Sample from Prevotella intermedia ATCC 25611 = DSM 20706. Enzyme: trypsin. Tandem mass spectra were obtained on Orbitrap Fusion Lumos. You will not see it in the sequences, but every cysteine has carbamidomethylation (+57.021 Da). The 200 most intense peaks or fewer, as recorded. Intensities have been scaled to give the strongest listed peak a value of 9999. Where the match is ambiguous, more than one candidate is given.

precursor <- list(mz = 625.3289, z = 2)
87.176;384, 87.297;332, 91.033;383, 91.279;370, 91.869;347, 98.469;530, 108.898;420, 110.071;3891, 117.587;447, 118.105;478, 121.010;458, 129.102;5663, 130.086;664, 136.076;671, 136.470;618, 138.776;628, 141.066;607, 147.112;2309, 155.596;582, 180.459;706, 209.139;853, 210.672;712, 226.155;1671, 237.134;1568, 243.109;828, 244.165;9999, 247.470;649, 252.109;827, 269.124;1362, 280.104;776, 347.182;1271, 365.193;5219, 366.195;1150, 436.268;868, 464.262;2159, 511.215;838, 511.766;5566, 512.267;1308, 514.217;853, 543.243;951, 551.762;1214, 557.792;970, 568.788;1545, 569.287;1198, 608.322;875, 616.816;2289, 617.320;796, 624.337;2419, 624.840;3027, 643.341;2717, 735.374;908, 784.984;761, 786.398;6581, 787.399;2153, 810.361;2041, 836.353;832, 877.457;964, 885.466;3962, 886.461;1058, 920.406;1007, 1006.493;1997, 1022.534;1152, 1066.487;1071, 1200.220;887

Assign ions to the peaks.
y2	244.17
y8	786.40
y1-H2O	129.10
y10^2	511.77
b3	365.19
y9	885.47
imm(H)	110.07
y7	643.34
y1	147.11
prec-NH3^2	616.82
b4	464.26
y8+i	787.40
b10	1006.49
y2-H2O	226.16
HV internal	237.13
y11^2	568.79
y10^2+i	512.27
b3-H2O	347.18
y11^2+i	569.29
y10	1022.53
b3+i	366.20
b9	877.46
b7	735.37
a4	436.27
HV-CO internal	209.14
NH internal	252.11
prec-NH3^2+i	617.32
y1-NH3	130.09

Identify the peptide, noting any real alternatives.
- LNHVE(+14.02)GAAAEPK (0.90)